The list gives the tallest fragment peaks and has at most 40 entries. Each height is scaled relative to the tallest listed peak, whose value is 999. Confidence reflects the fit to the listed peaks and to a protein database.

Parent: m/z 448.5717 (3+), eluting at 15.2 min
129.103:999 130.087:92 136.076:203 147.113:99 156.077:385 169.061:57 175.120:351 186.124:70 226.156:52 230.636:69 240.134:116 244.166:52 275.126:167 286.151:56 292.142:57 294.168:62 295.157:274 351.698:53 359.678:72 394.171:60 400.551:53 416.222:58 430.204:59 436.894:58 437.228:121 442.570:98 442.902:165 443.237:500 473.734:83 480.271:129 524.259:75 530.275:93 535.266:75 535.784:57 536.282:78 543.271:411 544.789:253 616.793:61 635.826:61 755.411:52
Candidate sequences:
* QRIVEEERER [99%]
Elemental formula: C54H94N20O20
Theoretical neutral mass: 1342.6953 Da
From protein: Coiled-coil domain-containing protein 137 (CCDC137, Q6PK04)
Residues: 248-257
Residues the ladder does not order: Q1-R2, V4-E5, R8-E9
Matched peaks:
129.103 999 ?
130.087 92 ?
136.076 203 ?
147.113 99 ?
156.077 385 ?
169.061 57 ?
175.120 351 y1
186.124 70 ?
226.156 52 ?
230.636 69 y3²⁺
240.134 116 ?
244.166 52 ?
275.126 167 ?
286.151 56 y2-H2O
292.142 57 ?
294.168 62 ?
295.157 274 y4²⁺
351.698 53 ?
359.678 72 y5²⁺
394.171 60 ?
400.551 53 ?
416.222 58 ?
430.204 59 ?
436.894 58 ?
437.228 121 ?
442.570 98 parent-H2O³⁺
442.902 165 parent-NH3³⁺
443.237 500 y3-NH3
473.734 83 y7²⁺
480.271 129 ?
524.259 75 ?
530.275 93 y8²⁺
535.266 75 ?
535.784 57 ?
536.282 78 ?
543.271 411 ?
544.789 253 ?
616.793 61 ?
635.826 61 ?
755.411 52 b6

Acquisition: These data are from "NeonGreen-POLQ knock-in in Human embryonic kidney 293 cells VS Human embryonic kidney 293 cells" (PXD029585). The analysed material came from Homo sapiens. Experimental condition: strain: HEK-293T; material: nuclear extract; extract: mNeonGreen-Trap immunoprecipitation. Cleavage enzyme: trypsin. The spectra come from Orbitrap Exploris 480, and fragmentation was by HCD.